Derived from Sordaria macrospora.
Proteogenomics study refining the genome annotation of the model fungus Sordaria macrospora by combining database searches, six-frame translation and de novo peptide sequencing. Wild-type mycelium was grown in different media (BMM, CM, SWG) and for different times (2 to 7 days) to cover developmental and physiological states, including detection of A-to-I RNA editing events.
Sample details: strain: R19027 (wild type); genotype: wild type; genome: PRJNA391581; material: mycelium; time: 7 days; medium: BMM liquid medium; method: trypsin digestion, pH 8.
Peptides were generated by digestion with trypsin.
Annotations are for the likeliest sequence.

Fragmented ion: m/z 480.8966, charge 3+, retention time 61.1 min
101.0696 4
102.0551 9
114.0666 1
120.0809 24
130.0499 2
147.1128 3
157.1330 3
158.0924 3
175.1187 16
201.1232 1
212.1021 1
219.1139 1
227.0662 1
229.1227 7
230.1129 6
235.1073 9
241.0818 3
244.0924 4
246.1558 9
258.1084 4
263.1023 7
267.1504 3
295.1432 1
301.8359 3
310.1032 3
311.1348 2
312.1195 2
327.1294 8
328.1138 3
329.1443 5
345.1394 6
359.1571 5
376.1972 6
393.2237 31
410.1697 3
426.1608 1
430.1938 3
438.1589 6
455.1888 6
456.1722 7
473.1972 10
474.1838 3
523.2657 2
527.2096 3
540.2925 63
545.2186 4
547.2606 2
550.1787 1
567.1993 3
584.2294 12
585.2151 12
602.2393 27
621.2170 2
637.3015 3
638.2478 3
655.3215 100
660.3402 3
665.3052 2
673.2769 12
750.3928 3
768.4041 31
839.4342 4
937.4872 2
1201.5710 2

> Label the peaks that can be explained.
a1	101.0696
imm. E	102.0551
imm. F	120.0809
y1-17	158.0924
y1	175.1187
internal TQ-18	212.1021
internal FA	219.1139
b2-17	227.0662
internal TQ	230.1129
internal DF-28	235.1073
b2	244.0924
y2	246.1558
internal QE	258.1084
internal DF	263.1023
internal FF-28	267.1504
internal FF	295.1432
internal QEA-18	311.1348
b3-18	327.1294
b3-17	328.1138
internal QEA	329.1443
b3	345.1394
internal TQE	359.1571
y3-17	376.1972
y3	393.2237
internal DFF	410.1697
internal TQEA	430.1938
b4-18	455.1888
b4-17	456.1722
b4	473.1972
internal DTQE	474.1838
y4-17	523.2657
y4	540.2925
b5-18	584.2294
b5-17	585.2151
b5	602.2393
y5-18	637.3015
y5	655.3215
b6	673.2769
y6-18	750.3928
y6	768.4041
y7	839.4342

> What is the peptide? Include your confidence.
QDTQEAIDFFAR - 0.99

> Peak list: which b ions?
b2, b3, b4, b5 and b6.

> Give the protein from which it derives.
alcohol dehydrogenase (SMACR_02442, A0A8S8ZTK0), residues 305 to 316.

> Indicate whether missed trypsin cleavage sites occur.
Zero.

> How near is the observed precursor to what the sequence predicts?
-0.1 ppm, based on a calculated m/z of 480.8966.